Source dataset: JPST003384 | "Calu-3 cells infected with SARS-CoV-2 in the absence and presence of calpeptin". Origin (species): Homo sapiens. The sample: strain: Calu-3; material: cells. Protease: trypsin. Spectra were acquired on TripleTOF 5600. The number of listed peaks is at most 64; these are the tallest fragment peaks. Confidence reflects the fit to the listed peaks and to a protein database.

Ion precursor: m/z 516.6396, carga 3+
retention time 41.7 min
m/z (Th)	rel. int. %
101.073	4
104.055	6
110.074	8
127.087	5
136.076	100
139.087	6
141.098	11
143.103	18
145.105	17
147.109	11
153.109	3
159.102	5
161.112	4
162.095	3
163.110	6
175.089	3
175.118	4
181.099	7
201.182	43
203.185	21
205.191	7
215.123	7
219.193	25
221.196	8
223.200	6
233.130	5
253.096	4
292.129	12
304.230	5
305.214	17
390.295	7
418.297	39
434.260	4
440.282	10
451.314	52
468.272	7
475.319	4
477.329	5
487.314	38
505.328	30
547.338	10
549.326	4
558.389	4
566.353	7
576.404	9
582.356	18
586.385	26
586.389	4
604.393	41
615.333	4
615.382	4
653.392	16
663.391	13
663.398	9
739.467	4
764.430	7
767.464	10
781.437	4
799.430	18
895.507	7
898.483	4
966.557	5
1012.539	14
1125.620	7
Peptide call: [+304.2054]-LSVYQAMK[+304.2054]
How sure: 99%
Elemental formula: C56[13C]14H118N16[15N]2O18S | Calculated mass: 1546.9003 Da | Share of listed intensity explained: 54% | Protein match: Plectin (PLEC, Q15149) | Residues: 4084-4091 | Protein's organism: Homo sapiens | Order not shown by the fragments: none
Assignments:
* 451.314 = y(1)
* 582.356 = y(2)
* 653.392 = y(3)
* 418.297 = b(1)
* 505.328 = b(2)
* 604.393 = b(3)
* 767.464 = b(4)
* 895.507 = b(5)
* 966.557 = b(6)
* 764.430 = y(4)-NH3
* 487.314 = b(2)-H2O
* 586.385 = b(3)-H2O
* 390.295 = a(1)
* 477.329 = a(2)
* 576.404 = a(3)
* 739.467 = a(4)
* 292.129 = int. YQ
* 104.055 = imm. M
* 136.076 = imm. Y
* 305.214 = whole tag